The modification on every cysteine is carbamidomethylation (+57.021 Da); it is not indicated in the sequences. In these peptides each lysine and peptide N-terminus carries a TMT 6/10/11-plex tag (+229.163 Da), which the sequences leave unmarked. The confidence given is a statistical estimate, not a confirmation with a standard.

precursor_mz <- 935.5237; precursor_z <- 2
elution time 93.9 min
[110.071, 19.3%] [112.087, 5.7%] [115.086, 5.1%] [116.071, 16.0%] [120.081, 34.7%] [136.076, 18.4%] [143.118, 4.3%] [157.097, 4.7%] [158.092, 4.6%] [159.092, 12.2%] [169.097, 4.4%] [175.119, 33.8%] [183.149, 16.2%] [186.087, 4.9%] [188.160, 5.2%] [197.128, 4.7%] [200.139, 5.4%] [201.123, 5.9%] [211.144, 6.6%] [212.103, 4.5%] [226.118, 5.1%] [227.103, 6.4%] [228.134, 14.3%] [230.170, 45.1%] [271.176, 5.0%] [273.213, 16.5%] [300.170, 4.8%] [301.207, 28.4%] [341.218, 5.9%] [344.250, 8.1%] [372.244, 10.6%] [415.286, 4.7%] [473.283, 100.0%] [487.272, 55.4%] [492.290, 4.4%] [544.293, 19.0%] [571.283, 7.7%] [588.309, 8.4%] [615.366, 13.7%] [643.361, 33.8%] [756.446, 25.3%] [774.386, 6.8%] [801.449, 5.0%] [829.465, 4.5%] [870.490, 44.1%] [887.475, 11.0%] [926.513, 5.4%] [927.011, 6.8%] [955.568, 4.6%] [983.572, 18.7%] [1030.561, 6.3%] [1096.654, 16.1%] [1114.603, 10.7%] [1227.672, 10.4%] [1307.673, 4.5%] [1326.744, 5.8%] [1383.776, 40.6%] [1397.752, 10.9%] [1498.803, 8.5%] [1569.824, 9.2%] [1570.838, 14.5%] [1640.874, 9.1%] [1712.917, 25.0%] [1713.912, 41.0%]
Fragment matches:
- immonium R-NH3, 112.09
- int. GV, 157.10
- y1-NH3, 158.09
- immonium W, 159.09
- y1, 175.12
- int. GQ, 186.09
- int. LN-CO, 200.14
- int. LN, 228.13
- cleaved tag, 230.17
- y2-NH3, 271.18
- a1, 273.21
- int. LW, 300.17
- b1, 301.21
- int. LNI, 341.22
- a2, 344.25
- b2, 372.24
- y4, 473.28
- b3, 487.27
- b4, 544.29
- y5-NH3, 571.28
- y5, 588.31
- a5, 615.37
- b5, 643.36
- b6, 756.45
- y6, 774.39
- b7, 870.49
- y7, 887.48
- precursor-H2O^2+, 926.51
- precursor-NH3^2+, 927.01
- a8, 955.57
- b8, 983.57
- b9, 1096.65
- y9, 1114.60
- y11, 1326.74
- y12, 1383.78
- b11, 1397.75
- y13, 1498.80
- y14, 1569.82
- y14 isotope, 1570.84
Best candidate: AAN[+0.9840]GVLNILWDGQLR, secure
Formula: C81[13C]4H137N22[15N]O24
Calculated mass: 1869.0311 Da
Measured neutral mass: 1869.033 Da

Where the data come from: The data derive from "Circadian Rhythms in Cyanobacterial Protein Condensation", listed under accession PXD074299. Sample: Synechococcus elongatus PCC 7942 = FACHB-805. Sample conditions: strain: PCC 7942; time: dawn; extract: insoluble pellet fraction. Enzyme used for proteolysis: trypsin. Peptides were fragmented with HCD and the spectra were recorded on Orbitrap Fusion Lumos.